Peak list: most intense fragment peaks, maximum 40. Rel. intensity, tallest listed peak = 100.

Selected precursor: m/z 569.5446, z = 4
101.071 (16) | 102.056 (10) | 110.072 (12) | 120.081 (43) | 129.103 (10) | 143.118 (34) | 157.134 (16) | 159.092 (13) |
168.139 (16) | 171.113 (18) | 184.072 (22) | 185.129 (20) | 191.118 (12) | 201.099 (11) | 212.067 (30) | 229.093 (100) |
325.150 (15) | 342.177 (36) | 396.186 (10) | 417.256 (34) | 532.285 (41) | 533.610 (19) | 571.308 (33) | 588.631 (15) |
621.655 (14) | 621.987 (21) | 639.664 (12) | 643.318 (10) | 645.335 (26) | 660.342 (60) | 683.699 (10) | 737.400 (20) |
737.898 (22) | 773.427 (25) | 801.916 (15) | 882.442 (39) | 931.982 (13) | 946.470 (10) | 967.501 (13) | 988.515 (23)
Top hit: NNIAVSSDHHVISQLQ(deam)DKRL, probability 0.45; NNIAVSSDHHVISQ(deam)LQDKRL, probability 0.45
Precursor neutral mass: 2274.149 Da
Peaks accounted for (top candidate): [(101.071, "imm. Q"), (110.072, "imm. H"), (201.099, "a2"), (212.067, "b2-NH3"), (229.093, "b2"), (325.150, "b3-NH3"), (342.177, "b3"), (396.186, "b4-NH3"), (588.631, "y15 3+"), (621.655, "y16 3+"), (621.987, "y16 3+ 13C"), (645.335, "y17 3+"), (737.898, "y12 2+"), (882.442, "y15 2+"), (931.982, "y16 2+"), (967.501, "y17 2+"), (988.515, "y8")]

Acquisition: The sample was obtained from Homo sapiens. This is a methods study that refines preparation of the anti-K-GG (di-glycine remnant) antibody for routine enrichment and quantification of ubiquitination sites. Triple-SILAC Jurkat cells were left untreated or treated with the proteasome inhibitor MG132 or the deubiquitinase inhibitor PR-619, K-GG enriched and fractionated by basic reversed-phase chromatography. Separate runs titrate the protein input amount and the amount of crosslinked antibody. Conditions of this sample: strain: Jurkat; extract: K-GG peptide immunoprecipitation; method: SILAC triple labelling (light/medium/heavy), basic reversed-phase fractionation; fraction: basic reversed-phase fraction 8. Fragmentation = HCD.